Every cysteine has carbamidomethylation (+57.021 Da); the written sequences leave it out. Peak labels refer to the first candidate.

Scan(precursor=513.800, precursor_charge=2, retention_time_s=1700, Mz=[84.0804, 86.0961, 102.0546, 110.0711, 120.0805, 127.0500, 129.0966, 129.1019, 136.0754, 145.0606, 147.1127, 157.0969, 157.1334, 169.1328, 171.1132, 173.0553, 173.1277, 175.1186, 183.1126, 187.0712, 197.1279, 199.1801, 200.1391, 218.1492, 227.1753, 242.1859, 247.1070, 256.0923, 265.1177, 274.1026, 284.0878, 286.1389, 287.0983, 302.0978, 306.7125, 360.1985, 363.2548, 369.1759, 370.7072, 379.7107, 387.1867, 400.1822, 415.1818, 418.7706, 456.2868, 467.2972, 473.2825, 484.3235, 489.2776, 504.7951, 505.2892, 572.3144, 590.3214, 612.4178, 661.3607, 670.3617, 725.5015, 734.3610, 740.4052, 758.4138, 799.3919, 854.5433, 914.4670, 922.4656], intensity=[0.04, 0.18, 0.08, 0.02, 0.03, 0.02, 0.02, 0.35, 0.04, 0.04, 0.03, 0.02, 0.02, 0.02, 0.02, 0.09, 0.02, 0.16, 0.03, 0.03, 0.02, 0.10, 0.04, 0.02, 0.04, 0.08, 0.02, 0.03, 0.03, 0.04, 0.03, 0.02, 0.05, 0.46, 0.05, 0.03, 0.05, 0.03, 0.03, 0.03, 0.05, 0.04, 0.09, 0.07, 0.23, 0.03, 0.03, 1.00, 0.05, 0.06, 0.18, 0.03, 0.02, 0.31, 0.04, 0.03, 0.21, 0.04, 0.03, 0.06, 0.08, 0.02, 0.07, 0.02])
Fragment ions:
ion	m/z
y1 +R	175.1186
y4 +PVI	484.3235
y5 +K	612.4178
y5 2+	306.7125
y6 +L	725.5015
y6 2+	363.2548
y7 +E	854.5433
y8 2+ +G	456.2868
b2 +N(+0.98)G	173.0553
b3 +E	302.0978
b4 +L	415.1818
y4-NH3	467.2972
y7-H2O 2+	418.7706
b3-H2O	284.0878
a2	145.0606
a3	274.1026
a4	387.1867
precursor-H2O 2+	504.7951
precursor-NH3 2+	505.2892
internal PV-CO	169.1328
internal GE	187.0712
internal PV	197.1279
internal LK	242.1859
Imm-K-NH3	84.0804
Imm-L/I	86.0961
Imm-E	102.0546
ID: N(+0.98)GELKPVIR
Certainty: confident, 99%
Calculated monoisotopic mass: 1025.5869 Da
Share of listed intensity explained: 69%
Bond coverage: 6 of 8
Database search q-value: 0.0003
Neutral mass: 1025.585 Da
Order not shown by the fragments: P6-I8

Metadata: Sample source (organism): Prevotella intermedia ATCC 25611 = DSM 20706. Sample details: strain: ATCC 25611. Peptides were produced with trypsin as the protease. What were the spectra measured on? Orbitrap Fusion Lumos.